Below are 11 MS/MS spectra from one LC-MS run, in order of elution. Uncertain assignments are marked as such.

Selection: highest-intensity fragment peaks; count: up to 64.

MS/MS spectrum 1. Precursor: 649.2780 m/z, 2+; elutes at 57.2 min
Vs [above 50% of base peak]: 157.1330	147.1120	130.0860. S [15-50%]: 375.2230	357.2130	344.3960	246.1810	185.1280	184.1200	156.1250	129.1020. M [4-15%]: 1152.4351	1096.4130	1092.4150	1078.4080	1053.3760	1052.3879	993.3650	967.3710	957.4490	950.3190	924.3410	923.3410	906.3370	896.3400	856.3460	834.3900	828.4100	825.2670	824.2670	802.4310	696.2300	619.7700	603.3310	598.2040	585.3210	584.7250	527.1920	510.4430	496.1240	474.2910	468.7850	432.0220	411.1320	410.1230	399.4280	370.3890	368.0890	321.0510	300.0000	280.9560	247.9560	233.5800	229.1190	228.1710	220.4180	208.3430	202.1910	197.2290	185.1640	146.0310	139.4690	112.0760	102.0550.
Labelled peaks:
- 147.1120: y1 +K
- 246.1810: y2 +V
- 375.2230: y3 +E
- 474.2910: y4 +V
- 603.3310: y5 +E
- 802.4310: y8 +AGA
- 185.1280: b2 +AL
- 496.1240: b4 +EE[Cation:Fe]
- 824.2670: b8
- 923.3410: b9 +V
- 1052.3879: b10 +E
- 129.1020: y1-H2O
- 130.0860: y1-NH3
- 228.1710: y2-H2O
- 357.2130: y3-H2O
- 585.3210: y5-H2O
- 967.3710: y9-NH3
- 1096.4130: y10-NH3
- 157.1330: a2
- 229.1190: int EV
- 102.0550: immonium E
Top hit: ALEEAGAEVEVK and an iron(III) ion in place of three protons (+52.911 Da), position not fixed by the fragments [strong]
Protein match: Large ribosomal subunit protein bL12 (rplL, P0A7K4) | Residues: 110-121

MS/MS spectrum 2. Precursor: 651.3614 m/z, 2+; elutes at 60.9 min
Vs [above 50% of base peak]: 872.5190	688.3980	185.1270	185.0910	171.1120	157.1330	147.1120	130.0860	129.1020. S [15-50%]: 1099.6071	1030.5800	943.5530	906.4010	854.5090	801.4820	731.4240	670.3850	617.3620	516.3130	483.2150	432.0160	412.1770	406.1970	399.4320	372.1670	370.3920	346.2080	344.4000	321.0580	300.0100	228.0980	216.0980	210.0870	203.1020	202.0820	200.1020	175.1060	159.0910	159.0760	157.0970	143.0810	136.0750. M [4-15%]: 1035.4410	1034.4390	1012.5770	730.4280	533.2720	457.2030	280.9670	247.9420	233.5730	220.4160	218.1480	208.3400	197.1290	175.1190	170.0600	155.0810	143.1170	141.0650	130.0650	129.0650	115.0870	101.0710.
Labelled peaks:
- 147.1120: y1 +K
- 346.2080: y3 +AQ
- 516.3130: y5 +GL
- 617.3620: y6 +T
- 688.3980: y7 +A
- 801.4820: y8 +I
- 872.5190: y9 +A
- 943.5530: y10 +A
- 1030.5800: y11 +S
- 1099.6071: y12 +S[Dehydrated]
- 203.1020: b2 +TT
- 129.1020: y1-H2O
- 130.0860: y1-NH3
- 670.3850: y7-H2O
- 854.5090: y9-H2O
- 1012.5770: y11-H2O
- 185.0910: b2-H2O
- 483.2150: b6-H2O
- 175.1060: a2
- 210.0870: int S[Dehydrated]SA-H2O
- 228.0980: int S[Dehydrated]SA
- 101.0710: immonium Q
Top hit: TTS[Dehydrated]SAAIATGLAQK [weak]; TTSS[Dehydrated]AAIATGLAQK [very weak]
The peaks do not settle the modification site.

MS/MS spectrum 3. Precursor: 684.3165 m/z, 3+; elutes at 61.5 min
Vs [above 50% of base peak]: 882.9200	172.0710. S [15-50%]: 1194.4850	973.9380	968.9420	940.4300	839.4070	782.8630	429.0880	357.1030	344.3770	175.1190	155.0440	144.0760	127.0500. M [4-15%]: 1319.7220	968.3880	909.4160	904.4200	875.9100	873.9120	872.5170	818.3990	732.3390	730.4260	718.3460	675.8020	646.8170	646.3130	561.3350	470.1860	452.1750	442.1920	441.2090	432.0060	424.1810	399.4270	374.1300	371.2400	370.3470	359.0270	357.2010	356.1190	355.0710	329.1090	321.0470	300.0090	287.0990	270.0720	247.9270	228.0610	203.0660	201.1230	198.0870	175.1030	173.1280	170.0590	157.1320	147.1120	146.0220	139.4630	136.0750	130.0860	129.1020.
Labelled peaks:
- 175.1190: y1 +R
- 968.3880: y7
- 1194.4850: y9 +PE
- 675.8020: y10++ +R
- 732.3390: y11++ +L
- 782.8630: y12++ +T
- 839.4070: y13++ +L
- 882.9200: y14++ +S
- 940.4300: y15++ +D
- 968.9420: y16++ +G
- 172.0710: b2 +NG
- 287.0990: b3 +D
- 374.1300: b4 +S
- 873.9120: y14-H2O++
- 155.0440: b2-NH3
- 270.0720: b3-NH3
- 356.1190: b4-H2O
- 357.1030: b4-NH3
- 470.1860: b5-NH3
- 144.0760: a2
- 173.1280: int SL-CO
- 201.1230: int SL
- 203.0660: int DS
- 371.2400: int TLR
Top hit: NGDSLTLRPEGTAGC[Glutathione]VR [moderate]

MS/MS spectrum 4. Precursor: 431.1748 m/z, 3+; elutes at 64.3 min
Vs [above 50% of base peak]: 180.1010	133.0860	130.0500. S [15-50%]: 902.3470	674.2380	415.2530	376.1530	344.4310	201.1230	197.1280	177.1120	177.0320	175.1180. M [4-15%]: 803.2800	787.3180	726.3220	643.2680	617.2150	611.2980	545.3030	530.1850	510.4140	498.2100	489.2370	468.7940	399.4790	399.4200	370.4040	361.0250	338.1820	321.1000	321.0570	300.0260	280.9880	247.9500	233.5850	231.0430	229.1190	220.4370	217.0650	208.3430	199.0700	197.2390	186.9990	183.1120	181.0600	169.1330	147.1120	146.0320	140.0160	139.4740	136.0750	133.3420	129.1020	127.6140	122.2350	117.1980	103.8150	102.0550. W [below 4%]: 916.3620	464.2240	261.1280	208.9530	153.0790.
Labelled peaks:
- 175.1180: y1 +R
- 338.1820: y2 +Y
- 803.2800: y4 +GC[Glutathione]
- 916.3620: y5 +L
- 261.1280: b2 +LM[Oxidation]
- 376.1530: b3 +D
- 489.2370: b4 +L
- 197.1280: b2-CH4SO
- 136.0750: immonium Y
Top hit: LM[Oxidation]DLGC[Glutathione]YR [weak]

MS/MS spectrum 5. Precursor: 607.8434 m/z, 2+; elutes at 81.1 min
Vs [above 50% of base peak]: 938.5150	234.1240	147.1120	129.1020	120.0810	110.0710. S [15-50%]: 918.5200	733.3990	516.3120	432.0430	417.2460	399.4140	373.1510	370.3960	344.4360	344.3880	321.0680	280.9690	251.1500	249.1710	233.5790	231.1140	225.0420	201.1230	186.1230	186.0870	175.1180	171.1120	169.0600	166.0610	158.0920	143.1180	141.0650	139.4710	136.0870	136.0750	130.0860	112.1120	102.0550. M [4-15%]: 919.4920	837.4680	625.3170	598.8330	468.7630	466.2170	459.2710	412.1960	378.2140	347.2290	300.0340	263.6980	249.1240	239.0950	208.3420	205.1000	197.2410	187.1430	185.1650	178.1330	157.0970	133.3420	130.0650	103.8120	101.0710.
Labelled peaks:
- 147.1120: y1 +K
- 347.2290: y3 +SL
- 625.3170: y5 +YD
- 837.4680: y7 +VI
- 938.5150: y8 +T
- 378.2140: b3 +[Delta:H(2)C(2)]-IHT
- 129.1020: y1-H2O
- 130.0860: y1-NH3
- 459.2710: b4-H2O
- 112.1120: a1
- 249.1710: a2
- 598.8330: prec-H2O++
- 110.0710: immonium H
- 136.0750: immonium Y
Top hit: [Delta:H(2)C(2)]-IHTVIYDSLK [strong]
Theoretical neutral mass: 1213.6707 Da | Precursor error: +1.3 ppm | Share of listed intensity explained: 33% | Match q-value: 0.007 | Protein match: DNA polymerase (2, P03680) | Residues: 115-124

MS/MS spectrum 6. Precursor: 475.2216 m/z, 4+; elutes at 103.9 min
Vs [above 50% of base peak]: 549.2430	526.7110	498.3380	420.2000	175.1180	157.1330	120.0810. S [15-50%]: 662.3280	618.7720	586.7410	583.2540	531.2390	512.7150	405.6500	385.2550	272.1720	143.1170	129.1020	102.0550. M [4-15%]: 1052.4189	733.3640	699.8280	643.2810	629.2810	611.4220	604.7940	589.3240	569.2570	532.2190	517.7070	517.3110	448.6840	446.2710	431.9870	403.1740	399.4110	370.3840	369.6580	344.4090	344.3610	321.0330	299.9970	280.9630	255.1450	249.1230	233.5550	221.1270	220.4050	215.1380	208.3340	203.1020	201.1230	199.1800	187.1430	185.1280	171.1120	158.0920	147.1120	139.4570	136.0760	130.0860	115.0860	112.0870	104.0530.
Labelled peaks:
- 175.1180: y1 +R
- 420.2000: y3 +NM
- 549.2430: y4 +E
- 662.3280: y5 +I
- 733.3640: y6 +A
- 185.1280: b2 +AL
- 1052.4189: b10
- 158.0920: y1-NH3
- 403.1740: y3-NH3
- 532.2190: y4-NH3
- 157.1330: a2
- 102.0550: immonium E
- 104.0530: immonium M
- 112.0870: immonium R-NH3
Top hit: ALTEANGDIELAIENMR and a calcium ion in place of two protons (+37.947 Da), position not fixed by the fragments [weak]

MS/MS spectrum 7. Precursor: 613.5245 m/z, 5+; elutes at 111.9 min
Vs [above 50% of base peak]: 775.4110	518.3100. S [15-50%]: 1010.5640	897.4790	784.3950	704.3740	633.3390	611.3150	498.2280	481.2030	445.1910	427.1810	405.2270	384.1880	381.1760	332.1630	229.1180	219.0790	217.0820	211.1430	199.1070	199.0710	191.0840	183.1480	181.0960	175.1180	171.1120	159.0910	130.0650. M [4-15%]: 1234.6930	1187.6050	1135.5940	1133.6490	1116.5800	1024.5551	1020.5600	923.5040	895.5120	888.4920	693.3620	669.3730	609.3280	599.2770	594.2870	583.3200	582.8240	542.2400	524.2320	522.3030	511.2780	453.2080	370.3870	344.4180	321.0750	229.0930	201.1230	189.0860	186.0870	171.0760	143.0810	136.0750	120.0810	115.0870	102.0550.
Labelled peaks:
- 175.1180: y1 +R
- 405.2270: y3 +MV
- 518.3100: y4 +L
- 633.3390: y5 +D
- 704.3740: y6 +A
- 775.4110: y7 +A
- 888.4920: y8 +I
- 1116.5800: y10 +NN
- 1187.6050: y11 +A
- 693.3620: y13++ +PT
- 217.0820: b2 +ES
- 445.1910: b4 +ID
- 542.2400: b5 +P
- 199.0710: b2-H2O
- 427.1810: b4-H2O
- 524.2320: b5-H2O
- 102.0550: a1
- 189.0860: a2
- 115.0870: int AA-CO
- 143.0810: int AA
- 171.1120: int AV
- 181.0960: int TP-H2O
- 183.1480: int PI-CO
- 186.0870: int AN
- 199.1070: int TP
- 201.1230: int SI
- 211.1430: int PI
- 229.0930: int NN
- 229.1180: int ID
- 384.1880: int PTAN
- 498.2280: int PTANN
- 511.2780: int RPAW
- 611.3150: int PTANNI
- 159.0910: immonium W
Top hit: ESIDPIEAVRPAWLTPTANNIAADLMVR [weak]

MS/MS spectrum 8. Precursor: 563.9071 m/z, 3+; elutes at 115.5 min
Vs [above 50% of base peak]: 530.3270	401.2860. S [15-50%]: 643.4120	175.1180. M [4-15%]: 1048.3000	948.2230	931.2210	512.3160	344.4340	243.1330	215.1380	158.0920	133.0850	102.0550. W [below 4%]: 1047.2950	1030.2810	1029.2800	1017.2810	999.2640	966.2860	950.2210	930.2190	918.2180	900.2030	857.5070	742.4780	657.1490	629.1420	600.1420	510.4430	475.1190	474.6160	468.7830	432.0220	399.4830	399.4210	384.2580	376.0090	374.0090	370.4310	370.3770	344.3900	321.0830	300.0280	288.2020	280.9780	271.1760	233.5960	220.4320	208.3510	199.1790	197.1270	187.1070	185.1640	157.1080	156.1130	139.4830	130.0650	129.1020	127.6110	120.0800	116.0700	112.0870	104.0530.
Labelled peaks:
- 175.1180: y1 +R
- 288.2020: y2 +L
- 401.2860: y3 +I
- 530.3270: y4 +E
- 643.4120: y5 +L
- 742.4780: y6 +V
- 857.5070: y7 +D
- 948.2230: b8
- 1047.2950: b9 +V
- 157.1080: y1-H2O
- 158.0920: y1-NH3
- 271.1760: y2-NH3
- 384.2580: y3-NH3
- 512.3160: y4-H2O
- 930.2190: b8-H2O
- 1029.2800: b9-H2O
- 215.1380: int LE-CO
- 243.1330: int LE
- 102.0550: immonium E
- 104.0530: immonium M
- 112.0870: immonium R-NH3
Top hit: GDMLSM[Oxidation]EDVLEILR, carrying an iron(III) ion in place of three protons (+52.911 Da) at an undetermined site [weak]; GDM[Oxidation]LSMEDVLEILR and an iron(III) ion in place of three protons (+52.911 Da), position not fixed by the fragments [very weak]
The peaks do not settle the modification site.
Protein match: Septum site-determining protein MinD (minD, P0AEZ5) | Residues: 191-204

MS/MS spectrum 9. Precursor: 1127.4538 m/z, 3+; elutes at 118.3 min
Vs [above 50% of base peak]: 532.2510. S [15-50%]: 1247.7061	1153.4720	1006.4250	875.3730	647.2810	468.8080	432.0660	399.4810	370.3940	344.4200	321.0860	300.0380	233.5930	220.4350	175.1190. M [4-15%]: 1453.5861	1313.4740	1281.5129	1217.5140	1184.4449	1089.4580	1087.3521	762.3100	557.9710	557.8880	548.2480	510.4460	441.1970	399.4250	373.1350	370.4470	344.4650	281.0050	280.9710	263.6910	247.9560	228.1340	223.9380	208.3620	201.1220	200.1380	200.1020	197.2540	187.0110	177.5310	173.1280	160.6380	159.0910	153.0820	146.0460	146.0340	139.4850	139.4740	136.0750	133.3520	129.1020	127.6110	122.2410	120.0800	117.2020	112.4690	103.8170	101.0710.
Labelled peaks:
- 175.1190: y1 +R
- 532.2510: y4 +PEM
- 647.2810: y5 +D
- 762.3100: y6 +D
- 875.3730: y7 +L
- 1006.4250: y8 +M
- 1153.4720: y9 +M[Oxidation]
- 1281.5129: y10 +Q
- 1453.5861: y12 +TA
- 1313.4740: b8
- 373.1350: y6-NH3++
- 1089.4580: y9-CH4SO
- 1217.5140: y10-CH4SO
- 441.1970: int LDDP
- 101.0710: immonium Q
- 120.0800: immonium F
- 159.0910: immonium W
Top hit: C[Glutathione]FTDWQQVQEDIETAQM[Oxidation]MLDDPEMR [very weak]

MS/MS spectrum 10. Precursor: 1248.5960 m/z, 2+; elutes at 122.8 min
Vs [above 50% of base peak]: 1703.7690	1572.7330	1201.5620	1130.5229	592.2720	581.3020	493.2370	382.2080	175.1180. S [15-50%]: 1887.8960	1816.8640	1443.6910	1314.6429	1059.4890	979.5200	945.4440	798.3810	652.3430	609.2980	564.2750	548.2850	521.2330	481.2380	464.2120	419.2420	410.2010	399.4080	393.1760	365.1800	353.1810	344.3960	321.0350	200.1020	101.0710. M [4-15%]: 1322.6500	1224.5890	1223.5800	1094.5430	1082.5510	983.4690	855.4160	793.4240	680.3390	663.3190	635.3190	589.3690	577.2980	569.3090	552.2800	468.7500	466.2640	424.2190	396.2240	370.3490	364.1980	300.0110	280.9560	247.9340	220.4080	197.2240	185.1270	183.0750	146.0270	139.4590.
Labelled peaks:
- 175.1180: y1 +R
- 419.2420: y3 +MI
- 548.2850: y4 +E
- 798.3810: y6 +SY
- 945.4440: y7 +F
- 1059.4890: y8 +N
- 1130.5229: y9 +A
- 1201.5620: y10 +A
- 1314.6429: y11 +I
- 1443.6910: y12 +E
- 1572.7330: y13 +E
- 1703.7690: y14 +M
- 1816.8640: y15 +L
- 1887.8960: y16 +A
- 200.1020: b2 +AQ
- 609.2980: b6
- 680.3390: b7 +A
- 793.4240: b8 +L
- 183.0750: b2-NH3
- 592.2720: b6-NH3
- 581.3020: a6
- 652.3430: a7
- 185.1270: int AI
- 353.1810: int N[Ammonia-loss]AIA
- 410.2010: int QN[Ammonia-loss]AI
- 101.0710: immonium Q
Top hit: AQQN[Ammonia-loss]AIALMEEIAANFSYEMIR [moderate]; AQQ[Ammonia-loss]NAIALMEEIAANFSYEMIR [very weak]
The peaks do not settle the modification site.

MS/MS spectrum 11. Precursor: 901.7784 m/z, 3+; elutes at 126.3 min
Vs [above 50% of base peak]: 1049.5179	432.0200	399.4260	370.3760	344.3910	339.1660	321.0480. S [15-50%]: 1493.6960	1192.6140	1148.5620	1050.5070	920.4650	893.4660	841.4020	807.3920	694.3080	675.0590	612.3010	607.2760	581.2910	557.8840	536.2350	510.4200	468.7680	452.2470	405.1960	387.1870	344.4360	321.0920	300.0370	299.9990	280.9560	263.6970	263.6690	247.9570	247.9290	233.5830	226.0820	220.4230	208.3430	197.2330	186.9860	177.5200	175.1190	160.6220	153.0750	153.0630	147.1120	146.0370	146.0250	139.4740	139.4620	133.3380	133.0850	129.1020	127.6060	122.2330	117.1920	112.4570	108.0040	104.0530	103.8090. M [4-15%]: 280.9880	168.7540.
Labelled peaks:
- 147.1120: y1 +K
- 405.1960: y3 +EE
- 536.2350: y4 +M
- 607.2760: y5 +A
- 694.3080: y6 +S
- 807.3920: y7 +I
- 920.4650: y8 +L
- 1049.5179: y9 +E
- 1493.6960: y13
- 226.0820: b2 +D[Dehydrated]Q
- 339.1660: b3 +I
- 452.2470: b4 +I
- 581.2910: b5 +E
- 893.4660: b9
- 129.1020: y1-H2O
- 387.1870: y3-H2O
- 1192.6140: b12-H2O
- 104.0530: immonium M
Top hit: D[Dehydrated]QIIEAVAAMSVMDVVELISAMEEK [strong]
Theoretical neutral mass: 2702.3217 Da | Precursor error: -3.1 ppm | Share of listed intensity explained: 25% | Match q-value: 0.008 | Protein match: Large ribosomal subunit protein bL12 (rplL, P0A7K4) | Residues: 6-30

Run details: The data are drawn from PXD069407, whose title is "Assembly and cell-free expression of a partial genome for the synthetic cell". Conditions of this sample: material: cell-free expression reaction (PURE system); time: 16 h at 37 °C; extract: tryptic digest. The peptides result from digestion with trypsin. Acquisition was done on Q Exactive.